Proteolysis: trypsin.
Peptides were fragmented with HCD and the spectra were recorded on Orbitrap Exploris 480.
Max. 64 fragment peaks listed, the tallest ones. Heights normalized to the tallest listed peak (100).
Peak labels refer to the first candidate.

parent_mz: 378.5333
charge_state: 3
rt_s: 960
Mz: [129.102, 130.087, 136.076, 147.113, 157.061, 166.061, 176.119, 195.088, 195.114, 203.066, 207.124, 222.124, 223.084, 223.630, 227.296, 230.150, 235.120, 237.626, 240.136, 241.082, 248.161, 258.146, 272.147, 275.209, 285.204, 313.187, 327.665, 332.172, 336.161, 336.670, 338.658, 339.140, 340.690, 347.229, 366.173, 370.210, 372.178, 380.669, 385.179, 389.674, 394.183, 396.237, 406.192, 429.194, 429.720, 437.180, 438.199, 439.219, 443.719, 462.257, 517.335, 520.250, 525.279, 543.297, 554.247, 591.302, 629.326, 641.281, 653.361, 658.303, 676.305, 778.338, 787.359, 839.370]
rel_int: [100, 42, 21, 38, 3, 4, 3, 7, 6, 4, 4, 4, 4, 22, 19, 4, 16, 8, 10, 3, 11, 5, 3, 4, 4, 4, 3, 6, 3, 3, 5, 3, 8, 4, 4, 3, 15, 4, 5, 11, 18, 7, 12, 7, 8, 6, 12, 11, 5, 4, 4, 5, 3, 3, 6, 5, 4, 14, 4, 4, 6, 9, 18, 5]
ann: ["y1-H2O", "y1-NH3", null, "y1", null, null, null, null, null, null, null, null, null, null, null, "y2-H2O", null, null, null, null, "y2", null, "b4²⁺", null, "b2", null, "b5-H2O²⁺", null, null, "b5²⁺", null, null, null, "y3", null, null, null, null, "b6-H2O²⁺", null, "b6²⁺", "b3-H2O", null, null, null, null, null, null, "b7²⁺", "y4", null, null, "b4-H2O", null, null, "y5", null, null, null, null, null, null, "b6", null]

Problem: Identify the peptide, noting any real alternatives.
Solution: RKEEEDVTK (prob. 99%)

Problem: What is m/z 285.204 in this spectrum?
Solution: The ion b2 gives the peak at m/z 285.204; it corresponds to the first 2 residues (RK), charge 1+.